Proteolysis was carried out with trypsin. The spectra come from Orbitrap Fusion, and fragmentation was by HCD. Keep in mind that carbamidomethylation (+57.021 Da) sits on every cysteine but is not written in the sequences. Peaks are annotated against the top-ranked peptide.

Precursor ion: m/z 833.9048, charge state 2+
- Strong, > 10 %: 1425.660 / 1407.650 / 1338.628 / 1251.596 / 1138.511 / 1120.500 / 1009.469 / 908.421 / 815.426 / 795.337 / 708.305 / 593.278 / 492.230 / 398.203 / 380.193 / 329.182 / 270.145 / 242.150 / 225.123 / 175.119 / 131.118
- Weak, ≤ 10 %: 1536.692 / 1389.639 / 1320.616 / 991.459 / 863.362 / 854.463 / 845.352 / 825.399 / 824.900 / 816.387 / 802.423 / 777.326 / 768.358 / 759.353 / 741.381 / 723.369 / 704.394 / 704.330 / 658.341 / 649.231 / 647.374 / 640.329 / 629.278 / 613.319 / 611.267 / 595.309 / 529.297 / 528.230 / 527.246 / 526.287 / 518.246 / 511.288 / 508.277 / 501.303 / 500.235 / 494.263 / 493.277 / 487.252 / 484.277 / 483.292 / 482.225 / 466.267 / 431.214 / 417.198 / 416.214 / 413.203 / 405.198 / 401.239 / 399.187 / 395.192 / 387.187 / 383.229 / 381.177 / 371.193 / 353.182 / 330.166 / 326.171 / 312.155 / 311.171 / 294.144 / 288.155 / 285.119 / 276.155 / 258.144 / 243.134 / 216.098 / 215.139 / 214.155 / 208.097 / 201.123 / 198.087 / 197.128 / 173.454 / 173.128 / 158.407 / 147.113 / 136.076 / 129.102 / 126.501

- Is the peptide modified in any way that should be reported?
  No.

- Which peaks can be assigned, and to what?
  147.113,y1
276.155,y2
405.198,y3
492.230,y4
593.278,y5
708.305,y6
795.337,y7
908.421,y8
1009.469,y9
1138.511,y10
1251.596,y11
1338.628,y12
1425.660,y13
242.150,b2
329.182,b3
416.214,b4
529.297,b5
658.341,b6
129.102,y1-H2O
258.144,y2-H2O
387.187,y3-H2O
777.326,y7-H2O
991.459,y9-H2O
1120.500,y10-H2O
1320.616,y12-H2O
1407.650,y13-H2O
704.330,y13-H2O 2+
1536.692,y14-NH3
768.358,y14-H2O 2+
225.123,b2-NH3
311.171,b3-H2O
312.155,b3-NH3
398.203,b4-H2O
399.187,b4-NH3
511.288,b5-H2O
640.329,b6-H2O
741.381,b7-H2O
854.463,b8-H2O
214.155,a2
501.303,a5
824.900,precursor-H2O 2+
825.399,precursor-NH3 2+
173.128,int(SI-CO)
197.128,int(TL-H2O)
198.087,int(QS-H2O)
201.123,int(SI)
215.139,int(TL)
216.098,int(QS)
243.134,int(IE)
270.145,int(SSI-H2O)
288.155,int(SSI)
330.166,int(SIE)
417.198,int(SSIE)
431.214,int(SIET)

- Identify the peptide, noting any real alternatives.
  * LQSSIETLSDTSEEK (high, 99%)

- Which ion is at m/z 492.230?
  At m/z 492.230: y4, corresponding to the last 4 residues (SEEK), charge 1+.

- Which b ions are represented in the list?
  b2, b3, b4, b5 and b6.

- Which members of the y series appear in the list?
  y1, y2, y3, y4, y5, y6, y7, y8, y9, y10, y11, y12 and y13.